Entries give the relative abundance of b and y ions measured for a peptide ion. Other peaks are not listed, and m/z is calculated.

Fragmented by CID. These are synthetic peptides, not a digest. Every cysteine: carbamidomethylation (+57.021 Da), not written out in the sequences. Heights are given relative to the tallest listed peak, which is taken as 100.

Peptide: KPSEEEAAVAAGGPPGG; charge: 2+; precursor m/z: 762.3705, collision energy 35
230.114 [6] (y3)
327.166 [81] (y4)
384.188 [15] (y5)
441.209 [23] (y6)
442.230 [7] (b4)
512.246 [31] (y7)
571.272 [4] (b5)
583.283 [85] (y8)
599.291 [4] (b13++)
647.817 [8] (b14++)
682.352 [22] (y9)
696.344 [5] (b15++)
700.315 [9] (b6)
724.854 [10] (b16++)
753.389 [15] (y10)
771.352 [9] (b7)
824.426 [6] (y11)
842.389 [28] (b8)
941.457 [100] (b9)
953.469 [3] (y12)
1012.495 [46] (b10)
1082.511 [3] (y13)
1083.532 [57] (b11)
1140.553 [24] (b12)
1197.575 [70] (b13)
1294.627 [3] (b14)
1298.586 [2] (y15)

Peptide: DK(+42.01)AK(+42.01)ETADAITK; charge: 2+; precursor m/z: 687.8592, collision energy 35
248.160 [25] (y2)
286.140 [8] (b2)
357.177 [23] (b3)
360.200 [5] (y7++)
361.245 [11] (y3)
379.190 [2] (b6++)
414.709 [6] (b7++)
424.722 [11] (y8++)
432.282 [69] (y4)
472.222 [11] (b8++)
507.741 [3] (b9++)
509.774 [10] (y9++)
527.282 [47] (b4)
545.293 [12] (y10++)
547.309 [18] (y5)
564.283 [3] (b10++)
614.806 [27] (b11++)
618.346 [26] (y6)
630.346 [15] (y11++)
656.325 [52] (b5)
719.393 [65] (y7)
757.373 [8] (b6)
828.410 [9] (b7)
848.436 [100] (y8)
943.437 [73] (b8)
1014.474 [17] (b9)
1018.542 [93] (y9)
1089.579 [72] (y10)
1127.558 [33] (b10)
1228.606 [18] (b11)

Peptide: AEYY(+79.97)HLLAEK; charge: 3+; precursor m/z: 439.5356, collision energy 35
201.087 [7] (b2)
347.193 [2] (y3)
372.623 [2] (b5++)
460.277 [1] (y4)
477.228 [7] (y7++)
558.760 [100] (y8++)
573.361 [1] (y5)
585.747 [1] (b9++)
623.281 [5] (y9++)